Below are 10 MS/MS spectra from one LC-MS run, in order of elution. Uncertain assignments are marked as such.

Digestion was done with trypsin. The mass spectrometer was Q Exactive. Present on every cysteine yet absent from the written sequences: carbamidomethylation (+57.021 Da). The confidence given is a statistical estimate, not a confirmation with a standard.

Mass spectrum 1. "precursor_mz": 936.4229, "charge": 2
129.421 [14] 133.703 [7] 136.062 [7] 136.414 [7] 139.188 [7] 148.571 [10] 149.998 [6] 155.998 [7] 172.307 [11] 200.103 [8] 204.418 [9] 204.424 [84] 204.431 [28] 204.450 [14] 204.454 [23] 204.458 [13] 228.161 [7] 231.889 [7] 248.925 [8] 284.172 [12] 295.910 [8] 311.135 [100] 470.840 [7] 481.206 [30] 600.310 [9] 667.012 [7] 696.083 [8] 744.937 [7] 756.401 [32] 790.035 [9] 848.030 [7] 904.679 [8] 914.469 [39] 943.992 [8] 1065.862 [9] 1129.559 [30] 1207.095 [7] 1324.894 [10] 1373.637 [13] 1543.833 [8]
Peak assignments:
200.103,int. AQ
284.172,y2
311.135,b3
481.206,b5-H2O
600.310,y5
756.401,y7
914.469,y9
1129.559,y12
1373.637,y14
Best match: (pyro)-QAQSTDEGSAGTGVNTTHK
Conf.: 90%

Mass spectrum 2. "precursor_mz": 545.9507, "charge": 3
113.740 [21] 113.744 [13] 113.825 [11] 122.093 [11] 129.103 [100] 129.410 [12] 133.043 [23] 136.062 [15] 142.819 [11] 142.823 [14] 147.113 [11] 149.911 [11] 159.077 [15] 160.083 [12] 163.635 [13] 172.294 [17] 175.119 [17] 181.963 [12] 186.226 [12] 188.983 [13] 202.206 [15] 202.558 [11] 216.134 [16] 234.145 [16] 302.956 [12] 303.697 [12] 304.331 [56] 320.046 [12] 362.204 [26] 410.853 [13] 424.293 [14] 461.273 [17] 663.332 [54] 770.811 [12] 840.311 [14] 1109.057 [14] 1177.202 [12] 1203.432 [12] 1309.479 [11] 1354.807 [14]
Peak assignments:
129.103,y1-H2O
147.113,y1
216.134,y2-H2O
234.145,y2
362.204,y4
424.293,b4-CH4SO
461.273,y5
663.332,y7
Best match: KIVM(ox)VSNGQSDVGASK
Conf.: 90%

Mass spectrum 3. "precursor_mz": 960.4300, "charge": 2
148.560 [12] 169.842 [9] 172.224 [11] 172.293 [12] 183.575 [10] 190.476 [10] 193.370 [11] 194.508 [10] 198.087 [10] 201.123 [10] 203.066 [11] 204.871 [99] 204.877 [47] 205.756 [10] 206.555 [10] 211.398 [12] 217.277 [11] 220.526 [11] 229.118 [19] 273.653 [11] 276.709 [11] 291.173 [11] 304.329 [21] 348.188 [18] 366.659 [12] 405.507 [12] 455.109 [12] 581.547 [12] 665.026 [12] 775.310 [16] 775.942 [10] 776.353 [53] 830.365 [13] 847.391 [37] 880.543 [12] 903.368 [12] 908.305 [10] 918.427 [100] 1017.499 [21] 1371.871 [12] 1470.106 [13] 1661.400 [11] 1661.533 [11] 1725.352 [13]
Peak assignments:
201.123,a2
229.118,b2
348.188,y3
775.310,b7
776.353,y7
830.365,y8-NH3
847.391,y8
903.368,b8
918.427,y9
1017.499,y10
Best match: DISDSQEQVAAGNEQSNK
Conf.: 90%

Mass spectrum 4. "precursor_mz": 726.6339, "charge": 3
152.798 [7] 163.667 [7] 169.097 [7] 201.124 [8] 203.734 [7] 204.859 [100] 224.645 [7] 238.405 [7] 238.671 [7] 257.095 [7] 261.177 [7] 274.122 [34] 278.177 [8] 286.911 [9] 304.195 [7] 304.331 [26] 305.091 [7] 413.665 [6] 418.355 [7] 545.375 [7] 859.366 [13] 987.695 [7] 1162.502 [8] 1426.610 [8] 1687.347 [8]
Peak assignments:
274.122,b2
859.366,y7
1162.502,y10
1426.610,y12
Best match: LCCGSSSYTTTTHLCCGGR
Conf.: 60%

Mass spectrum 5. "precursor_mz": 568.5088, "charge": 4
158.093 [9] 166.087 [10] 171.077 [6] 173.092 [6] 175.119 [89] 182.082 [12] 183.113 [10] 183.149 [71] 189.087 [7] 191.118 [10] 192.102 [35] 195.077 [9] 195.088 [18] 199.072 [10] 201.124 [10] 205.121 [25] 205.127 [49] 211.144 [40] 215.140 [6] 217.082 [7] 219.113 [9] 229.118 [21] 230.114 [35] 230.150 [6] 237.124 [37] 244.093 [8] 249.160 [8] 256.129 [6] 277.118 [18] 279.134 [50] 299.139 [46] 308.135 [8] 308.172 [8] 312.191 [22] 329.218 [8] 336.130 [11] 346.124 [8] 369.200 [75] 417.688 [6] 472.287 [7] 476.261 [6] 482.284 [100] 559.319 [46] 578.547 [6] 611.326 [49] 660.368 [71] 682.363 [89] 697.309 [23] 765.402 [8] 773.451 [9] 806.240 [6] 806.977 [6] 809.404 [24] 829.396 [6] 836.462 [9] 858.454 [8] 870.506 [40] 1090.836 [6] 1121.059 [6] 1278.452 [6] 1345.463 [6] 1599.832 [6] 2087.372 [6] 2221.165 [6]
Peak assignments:
158.093,y1-NH3
175.119,y1
189.087,a2
199.072,b2-H2O
217.082,b2
308.172,int. LGH
336.130,b3-H2O
346.124,int. SEE
369.200,y3
482.284,y4
611.326,y5
682.363,y6
765.402,y7-CH4SO
829.396,y7
Best match: ESHTFAHTSSEEVM(ox)AELGHR
Conf.: 90%

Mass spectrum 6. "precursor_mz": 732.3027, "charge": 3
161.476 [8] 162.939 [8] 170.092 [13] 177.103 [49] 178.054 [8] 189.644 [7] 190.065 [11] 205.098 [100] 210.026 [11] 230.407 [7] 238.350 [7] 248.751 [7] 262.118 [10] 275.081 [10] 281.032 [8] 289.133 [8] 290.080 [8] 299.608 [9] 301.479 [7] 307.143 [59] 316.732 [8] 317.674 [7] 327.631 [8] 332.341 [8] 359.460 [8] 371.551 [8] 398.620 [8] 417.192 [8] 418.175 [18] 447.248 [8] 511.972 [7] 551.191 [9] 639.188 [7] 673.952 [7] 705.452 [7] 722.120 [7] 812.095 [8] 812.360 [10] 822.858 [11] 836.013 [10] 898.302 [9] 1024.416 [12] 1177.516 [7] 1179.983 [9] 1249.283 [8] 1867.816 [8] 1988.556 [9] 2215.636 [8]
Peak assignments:
177.103,a2
205.098,b2
262.118,b3
275.081,int. GGC
289.133,y2-H2O
290.080,int. CE
307.143,y2
417.192,y3-H2O
418.175,y3-NH3
551.191,b5
812.360,y6
822.858,y13 2+
1024.416,y17 2+
Best match: FGGCEGNENRFDTFEQCK
Conf.: 90%

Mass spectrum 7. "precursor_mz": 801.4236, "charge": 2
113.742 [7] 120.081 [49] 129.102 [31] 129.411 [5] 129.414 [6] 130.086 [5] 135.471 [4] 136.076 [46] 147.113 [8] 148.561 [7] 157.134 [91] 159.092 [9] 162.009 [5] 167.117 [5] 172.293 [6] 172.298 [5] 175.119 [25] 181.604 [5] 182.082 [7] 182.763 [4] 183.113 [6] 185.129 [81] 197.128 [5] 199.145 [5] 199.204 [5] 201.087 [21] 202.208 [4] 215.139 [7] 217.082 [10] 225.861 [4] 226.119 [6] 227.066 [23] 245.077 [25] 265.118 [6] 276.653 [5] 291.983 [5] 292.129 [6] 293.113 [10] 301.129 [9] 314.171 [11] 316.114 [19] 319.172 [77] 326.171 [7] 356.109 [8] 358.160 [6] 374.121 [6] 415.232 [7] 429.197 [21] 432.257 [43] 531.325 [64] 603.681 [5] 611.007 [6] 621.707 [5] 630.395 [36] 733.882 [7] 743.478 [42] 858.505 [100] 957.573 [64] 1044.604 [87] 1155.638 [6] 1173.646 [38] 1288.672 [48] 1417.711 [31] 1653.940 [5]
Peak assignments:
157.134,a2
167.117,b2-H2O
175.119,y1
185.129,b2
199.145,int. VV
201.087,int. AE
217.082,int. ES
227.066,int. ED-H2O
245.077,int. ED
314.171,b3
316.114,int. AED
319.172,y3
356.109,int. EDE-H2O
374.121,int. EDE
415.232,y4-NH3
429.197,b4
432.257,y4
531.325,y5
630.395,y6
743.478,y7
858.505,y8
957.573,y9
1044.604,y10
1155.638,y11-H2O
1173.646,y11
1288.672,y12
1417.711,y13
Best match: LAEDESVDLVVIGSR
Conf.: 99%

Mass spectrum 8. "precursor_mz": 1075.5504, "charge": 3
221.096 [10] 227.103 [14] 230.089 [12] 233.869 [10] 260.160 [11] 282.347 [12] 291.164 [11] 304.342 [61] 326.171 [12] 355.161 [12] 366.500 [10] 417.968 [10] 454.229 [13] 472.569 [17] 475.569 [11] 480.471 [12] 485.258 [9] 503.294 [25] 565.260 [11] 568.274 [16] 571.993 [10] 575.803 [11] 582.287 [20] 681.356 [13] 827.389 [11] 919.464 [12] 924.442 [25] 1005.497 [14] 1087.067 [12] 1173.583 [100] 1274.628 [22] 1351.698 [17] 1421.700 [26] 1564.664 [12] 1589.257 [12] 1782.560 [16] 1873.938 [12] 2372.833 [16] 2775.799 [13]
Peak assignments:
227.103,int. PE
326.171,b3
355.161,int. PEQ
454.229,b4
503.294,y4
568.274,b5
582.287,int. PEQNL
681.356,b6
924.442,b8
1005.497,y9
1173.583,y11
1274.628,y12
1351.698,b12
1421.700,y13
1873.938,y17
Best match: VPEQNLQDIASRPQNIFTPASSVNDLSQR
Conf.: 90%

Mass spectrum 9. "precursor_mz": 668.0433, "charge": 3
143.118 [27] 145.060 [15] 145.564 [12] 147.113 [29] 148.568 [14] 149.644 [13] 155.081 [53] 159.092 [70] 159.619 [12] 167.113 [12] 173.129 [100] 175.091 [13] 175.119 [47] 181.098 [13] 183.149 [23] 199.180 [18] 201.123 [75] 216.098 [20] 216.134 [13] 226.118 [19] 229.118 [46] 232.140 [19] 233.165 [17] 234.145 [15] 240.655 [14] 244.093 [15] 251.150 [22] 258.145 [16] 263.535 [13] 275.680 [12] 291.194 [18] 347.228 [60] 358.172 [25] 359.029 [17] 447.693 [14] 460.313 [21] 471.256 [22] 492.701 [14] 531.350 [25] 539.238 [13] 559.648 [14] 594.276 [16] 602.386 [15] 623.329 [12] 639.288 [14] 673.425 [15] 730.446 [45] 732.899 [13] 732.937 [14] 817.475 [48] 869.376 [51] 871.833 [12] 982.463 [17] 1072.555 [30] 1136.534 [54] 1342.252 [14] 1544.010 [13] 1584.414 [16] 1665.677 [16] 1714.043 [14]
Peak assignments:
147.113,y1
216.098,int. SGA
216.134,y2-H2O
234.145,y2
258.145,int. GLS
347.228,y3
460.313,y4
531.350,y5
602.386,y6
673.425,y7
730.446,y8
817.475,y9
1072.555,b9
Best match: KLHFVENFGLSGAAAIISK
Conf.: 99%

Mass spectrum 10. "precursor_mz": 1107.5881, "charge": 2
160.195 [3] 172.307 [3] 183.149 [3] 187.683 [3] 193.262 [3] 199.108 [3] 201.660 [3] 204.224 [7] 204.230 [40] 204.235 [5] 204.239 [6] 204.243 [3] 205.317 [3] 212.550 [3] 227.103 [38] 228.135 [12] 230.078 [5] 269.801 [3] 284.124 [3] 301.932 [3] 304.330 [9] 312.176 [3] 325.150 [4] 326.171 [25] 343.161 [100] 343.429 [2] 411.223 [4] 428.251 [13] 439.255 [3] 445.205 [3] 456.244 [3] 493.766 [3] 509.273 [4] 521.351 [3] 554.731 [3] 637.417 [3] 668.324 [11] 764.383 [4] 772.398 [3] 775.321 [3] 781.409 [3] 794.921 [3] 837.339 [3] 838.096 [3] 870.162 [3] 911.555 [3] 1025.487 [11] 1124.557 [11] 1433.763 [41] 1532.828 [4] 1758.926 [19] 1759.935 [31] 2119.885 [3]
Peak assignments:
199.108,int. PE-CO
227.103,int. PE
228.135,b2
230.078,int. ND
325.150,b3-H2O
326.171,int. DIP
343.161,b3
428.251,a4
439.255,int. IPEV
456.244,b4
509.273,y4
764.383,b7-NH3
781.409,b7
1025.487,y9
1124.557,y10
1433.763,y13
1532.828,y14
1758.926,y16
1759.935,y16 isotope
Best match: INDIPEVPLVVSNSVESFQK
Conf.: 90%